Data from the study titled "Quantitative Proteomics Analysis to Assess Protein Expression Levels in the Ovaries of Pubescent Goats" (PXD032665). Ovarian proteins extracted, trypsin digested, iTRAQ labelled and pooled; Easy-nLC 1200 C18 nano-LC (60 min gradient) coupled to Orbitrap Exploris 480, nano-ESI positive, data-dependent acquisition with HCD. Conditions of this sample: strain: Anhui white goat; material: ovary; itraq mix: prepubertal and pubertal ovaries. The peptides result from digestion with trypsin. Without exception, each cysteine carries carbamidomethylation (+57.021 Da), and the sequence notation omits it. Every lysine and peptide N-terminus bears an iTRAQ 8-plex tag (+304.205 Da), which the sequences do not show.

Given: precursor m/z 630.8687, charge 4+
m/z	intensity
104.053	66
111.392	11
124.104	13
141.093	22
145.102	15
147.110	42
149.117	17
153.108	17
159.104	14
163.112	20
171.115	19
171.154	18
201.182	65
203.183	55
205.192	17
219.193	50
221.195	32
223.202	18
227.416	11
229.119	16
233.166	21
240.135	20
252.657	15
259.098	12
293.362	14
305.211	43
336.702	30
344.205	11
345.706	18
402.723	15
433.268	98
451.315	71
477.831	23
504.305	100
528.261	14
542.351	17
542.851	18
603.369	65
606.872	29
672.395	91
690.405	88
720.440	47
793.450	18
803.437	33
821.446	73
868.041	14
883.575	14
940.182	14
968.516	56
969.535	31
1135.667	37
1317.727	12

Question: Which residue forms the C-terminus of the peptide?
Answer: Lysine, K.

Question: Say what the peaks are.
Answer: 451.315 is y1 +K; 477.831 is y3++ +AK; 542.351 is y4++ +E; 606.872 is y5++ +E; 720.440 is y8++ +GAV; 433.268 is b1 +Q; 504.305 is b2 +A; 603.369 is b3 +V; 690.405 is b4 +S; 821.446 is b5 +M; 968.516 is b6 +F; 672.395 is b4-H2O; 803.437 is b5-H2O; 793.450 is a5; 229.119 is int. VE; 104.053 is M immonium; 305.211 is whole tag; 542.851 is y4++ isotope

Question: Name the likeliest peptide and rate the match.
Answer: {"QAVSMFLGAVEEAKK": "99%"}

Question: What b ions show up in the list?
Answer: b1, b2, b3, b4, b5 and b6.

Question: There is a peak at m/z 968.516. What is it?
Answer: m/z 968.516 is labelled b6, which refers to the first 6 residues (QAVSMF), charge 1+.

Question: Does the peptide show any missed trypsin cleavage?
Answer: 1 (after K14).